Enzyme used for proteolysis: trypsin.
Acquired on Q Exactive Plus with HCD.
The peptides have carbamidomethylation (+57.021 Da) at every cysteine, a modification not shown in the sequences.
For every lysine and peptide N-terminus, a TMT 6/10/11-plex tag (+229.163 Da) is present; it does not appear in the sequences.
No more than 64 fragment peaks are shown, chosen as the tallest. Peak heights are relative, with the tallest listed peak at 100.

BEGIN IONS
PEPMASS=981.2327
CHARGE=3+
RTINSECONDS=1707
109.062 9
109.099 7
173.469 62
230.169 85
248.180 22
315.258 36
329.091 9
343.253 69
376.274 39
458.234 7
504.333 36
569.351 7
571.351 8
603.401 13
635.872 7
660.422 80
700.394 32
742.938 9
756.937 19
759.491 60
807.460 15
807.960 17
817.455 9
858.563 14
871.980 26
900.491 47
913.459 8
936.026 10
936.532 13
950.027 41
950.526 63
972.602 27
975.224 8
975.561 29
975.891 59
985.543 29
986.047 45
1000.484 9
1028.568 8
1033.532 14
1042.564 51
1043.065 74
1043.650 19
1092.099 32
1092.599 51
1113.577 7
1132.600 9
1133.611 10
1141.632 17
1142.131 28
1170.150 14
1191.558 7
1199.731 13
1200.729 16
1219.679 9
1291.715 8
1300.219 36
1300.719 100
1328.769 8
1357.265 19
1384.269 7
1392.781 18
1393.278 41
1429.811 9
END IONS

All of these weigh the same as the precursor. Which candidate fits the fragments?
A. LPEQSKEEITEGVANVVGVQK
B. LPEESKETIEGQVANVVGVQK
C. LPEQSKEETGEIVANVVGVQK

Which one? A, LPEQSKEEITEGVANVVGVQK.

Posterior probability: 99%
Peak annotations:
1300.719 → y20^2 isotope
230.169 → tag ion
660.422 → y4
1043.065 → b15^2 isotope
343.253 → b1
950.526 → b13^2 isotope
759.491 → y5
975.891 → p-NH3^3 isotope
1042.564 → b15^2
1092.599 → b16^2 isotope
900.491 → b12^2
986.047 → b14^2 isotope
950.027 → b13^2
376.274 → y1
315.258 → a1
1300.219 → y20^2
504.333 → y2
1092.099 → b16^2
700.394 → b8^2
975.561 → p-NH3^3
985.543 → b14^2
1142.131 → b17^2 isotope
972.602 → y7
871.980 → b11^2
756.937 → b9^2
1141.632 → b17^2
807.960 → b10^2 isotope
1200.729 → y10 isotope
807.460 → b10^2
858.563 → y6
1170.150 → b18^2
1199.731 → y10
603.401 → y3
1429.811 → y12
1219.679 → b19^2
1328.769 → y11
975.224 → p-H2O^3
571.351 → b6^2
1291.715 → y20-NH3^2
569.351 → b3
635.872 → b7^2